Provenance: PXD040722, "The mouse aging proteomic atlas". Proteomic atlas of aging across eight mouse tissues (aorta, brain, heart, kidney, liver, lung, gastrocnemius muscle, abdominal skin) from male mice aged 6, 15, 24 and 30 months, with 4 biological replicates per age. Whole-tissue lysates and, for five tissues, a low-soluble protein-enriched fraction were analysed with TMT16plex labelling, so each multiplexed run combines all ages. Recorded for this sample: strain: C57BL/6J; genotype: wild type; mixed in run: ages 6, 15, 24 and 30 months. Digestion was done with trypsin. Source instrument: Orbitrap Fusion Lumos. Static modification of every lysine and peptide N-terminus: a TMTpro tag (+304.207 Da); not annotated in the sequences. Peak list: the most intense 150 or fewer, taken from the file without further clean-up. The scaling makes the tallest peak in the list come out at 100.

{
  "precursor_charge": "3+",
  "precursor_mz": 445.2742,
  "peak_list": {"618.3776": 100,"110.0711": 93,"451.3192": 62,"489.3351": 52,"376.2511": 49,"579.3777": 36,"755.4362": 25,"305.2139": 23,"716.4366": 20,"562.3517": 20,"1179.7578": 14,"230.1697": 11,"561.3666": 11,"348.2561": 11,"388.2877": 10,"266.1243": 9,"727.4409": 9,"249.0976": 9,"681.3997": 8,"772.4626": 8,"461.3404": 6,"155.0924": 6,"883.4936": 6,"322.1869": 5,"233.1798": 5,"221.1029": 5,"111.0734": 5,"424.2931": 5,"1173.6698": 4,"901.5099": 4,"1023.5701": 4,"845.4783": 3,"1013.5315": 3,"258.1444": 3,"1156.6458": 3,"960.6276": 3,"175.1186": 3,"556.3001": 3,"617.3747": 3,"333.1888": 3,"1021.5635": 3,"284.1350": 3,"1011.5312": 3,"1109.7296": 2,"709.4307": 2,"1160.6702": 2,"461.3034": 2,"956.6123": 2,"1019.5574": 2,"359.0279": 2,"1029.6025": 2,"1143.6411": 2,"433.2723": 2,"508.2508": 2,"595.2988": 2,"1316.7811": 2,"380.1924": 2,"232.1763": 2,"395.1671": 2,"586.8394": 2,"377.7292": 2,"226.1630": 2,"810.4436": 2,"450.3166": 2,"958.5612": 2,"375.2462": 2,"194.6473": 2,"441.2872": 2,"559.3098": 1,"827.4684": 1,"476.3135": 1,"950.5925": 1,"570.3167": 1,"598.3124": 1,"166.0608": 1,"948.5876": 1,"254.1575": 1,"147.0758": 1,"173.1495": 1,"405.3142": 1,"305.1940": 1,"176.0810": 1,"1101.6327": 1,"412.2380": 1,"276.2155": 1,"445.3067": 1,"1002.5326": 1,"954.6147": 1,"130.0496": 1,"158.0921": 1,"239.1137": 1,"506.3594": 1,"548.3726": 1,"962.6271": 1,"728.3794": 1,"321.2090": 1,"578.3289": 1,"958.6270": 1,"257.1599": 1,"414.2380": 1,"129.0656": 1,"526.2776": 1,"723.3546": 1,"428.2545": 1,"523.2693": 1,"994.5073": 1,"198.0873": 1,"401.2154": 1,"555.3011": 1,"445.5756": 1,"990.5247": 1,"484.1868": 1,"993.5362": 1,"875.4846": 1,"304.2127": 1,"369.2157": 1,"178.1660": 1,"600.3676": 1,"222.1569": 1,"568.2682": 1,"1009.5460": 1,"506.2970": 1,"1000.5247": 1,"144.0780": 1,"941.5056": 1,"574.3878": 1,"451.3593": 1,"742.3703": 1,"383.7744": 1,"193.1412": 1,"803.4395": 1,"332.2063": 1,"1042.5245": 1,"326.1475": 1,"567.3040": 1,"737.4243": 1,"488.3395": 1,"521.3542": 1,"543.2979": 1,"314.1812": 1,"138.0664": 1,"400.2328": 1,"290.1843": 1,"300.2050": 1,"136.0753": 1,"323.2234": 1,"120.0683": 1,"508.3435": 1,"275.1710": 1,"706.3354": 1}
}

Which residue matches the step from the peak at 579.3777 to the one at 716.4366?
Gap 137.0589: histidine (H), residue mass 137.0589.

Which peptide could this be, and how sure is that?
ALQ(+0.98)HAGK
How sure: 95%

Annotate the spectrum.
110.0711: H immonium, 111.0734: H immonium M+1, 129.0656: int(AG), 226.1630: y1++, 266.1243: int(HAG), 305.2139: whole tag, 348.2561: a1+, 369.2157: b4-H2O++, 376.2511: b1+, 380.1924: int(LQ(+0.98)H), 395.1671: int(Q(+0.98)HAG), 451.3192: y1+, 461.3404: a2+, 489.3351: b2+, 508.3435: y2+, 561.3666: y3-H2O+, 562.3517: y3-NH3+, 579.3777: y3+, 600.3676: b3-H2O+, 618.3776: b3+, 716.4366: y4+, 727.4409: a4+, 737.4243: b4-H2O+, 755.4362: b4+, 845.4783: y5+, 883.4936: b6+, 958.5612: y6+

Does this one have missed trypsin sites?
None were missed.